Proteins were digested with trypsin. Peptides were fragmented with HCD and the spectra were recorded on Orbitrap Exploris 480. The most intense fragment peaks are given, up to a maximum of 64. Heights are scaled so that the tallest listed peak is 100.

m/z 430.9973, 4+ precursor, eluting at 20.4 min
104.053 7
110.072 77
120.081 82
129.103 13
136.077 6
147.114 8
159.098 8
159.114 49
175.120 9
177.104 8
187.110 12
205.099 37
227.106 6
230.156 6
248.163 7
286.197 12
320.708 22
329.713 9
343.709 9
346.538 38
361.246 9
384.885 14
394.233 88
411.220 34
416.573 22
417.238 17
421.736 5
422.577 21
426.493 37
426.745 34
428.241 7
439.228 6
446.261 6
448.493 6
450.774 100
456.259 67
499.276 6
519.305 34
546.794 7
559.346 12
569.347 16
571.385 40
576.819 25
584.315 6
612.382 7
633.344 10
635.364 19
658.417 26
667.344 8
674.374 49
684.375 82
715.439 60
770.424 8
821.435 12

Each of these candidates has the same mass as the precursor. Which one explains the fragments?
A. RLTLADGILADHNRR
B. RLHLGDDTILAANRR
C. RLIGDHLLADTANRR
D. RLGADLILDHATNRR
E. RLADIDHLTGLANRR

Answer E: RLADIDHLTGLANRR. Looking at matched b and y ions, we get 1 for A, 1 for B, 1 for C, 1 for D and 15 for E.

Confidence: 99%
Fragment matches:
175.120  y1
343.709  y6++
394.233  y7++
450.774  y8++
519.305  y9++
346.538  y9+++
576.819  y10++
384.885  y10+++
422.577  y11+++
456.259  b4
569.347  b5
684.375  b6
821.435  b7
411.220  b7++
546.794  b10++
428.241  y3-NH3
499.276  y4-NH3
770.424  y7-NH3
439.228  b4-NH3
667.344  b6-NH3
426.493  precursor-H2O++++
426.745  precursor-NH3++++
110.072  H immonium